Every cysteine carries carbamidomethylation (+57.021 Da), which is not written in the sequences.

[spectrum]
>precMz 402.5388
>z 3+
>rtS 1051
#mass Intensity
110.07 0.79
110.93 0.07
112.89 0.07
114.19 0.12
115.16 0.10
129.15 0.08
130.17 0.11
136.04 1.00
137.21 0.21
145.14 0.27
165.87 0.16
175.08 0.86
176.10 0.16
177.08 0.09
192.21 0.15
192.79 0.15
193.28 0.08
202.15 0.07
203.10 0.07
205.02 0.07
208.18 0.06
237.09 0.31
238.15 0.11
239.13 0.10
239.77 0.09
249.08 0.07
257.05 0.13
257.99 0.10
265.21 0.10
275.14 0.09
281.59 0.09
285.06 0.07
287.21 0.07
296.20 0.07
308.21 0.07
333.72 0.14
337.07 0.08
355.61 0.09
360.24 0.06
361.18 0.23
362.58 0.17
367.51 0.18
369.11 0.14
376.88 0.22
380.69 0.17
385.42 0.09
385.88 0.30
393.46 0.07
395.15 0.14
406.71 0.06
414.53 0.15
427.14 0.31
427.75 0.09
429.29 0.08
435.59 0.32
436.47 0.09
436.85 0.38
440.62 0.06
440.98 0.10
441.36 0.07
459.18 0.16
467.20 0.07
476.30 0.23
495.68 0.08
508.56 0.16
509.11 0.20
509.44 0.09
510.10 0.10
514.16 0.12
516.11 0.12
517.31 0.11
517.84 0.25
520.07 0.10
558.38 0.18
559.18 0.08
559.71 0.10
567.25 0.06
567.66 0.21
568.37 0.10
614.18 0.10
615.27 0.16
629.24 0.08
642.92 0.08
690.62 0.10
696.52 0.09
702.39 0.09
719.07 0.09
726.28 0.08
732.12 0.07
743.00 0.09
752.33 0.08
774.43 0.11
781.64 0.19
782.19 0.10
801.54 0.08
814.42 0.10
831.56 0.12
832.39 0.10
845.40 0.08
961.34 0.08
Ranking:
#1 ATYTHRDSVR [secure]
Elemental formula: C50H80N18O17
Precursor error: -0.3 ppm
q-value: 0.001
Observed mass: 1204.595 Da
Interpreted peaks: [(110.07, "Imm-H"), (136.04, "Imm-Y"), (145.14, "a2"), (175.08, "y1"), (361.18, "y3"), (385.42, "y6(2+)"), (435.59, "y7(2+)"), (476.30, "y4"), (752.33, "y6-NH3"), (845.40, "b7")]

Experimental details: The material is from Mus musculus. The proteins had been digested by trypsin. Low-resolution MS/MS; allow 0.5 m/z on fragment masses.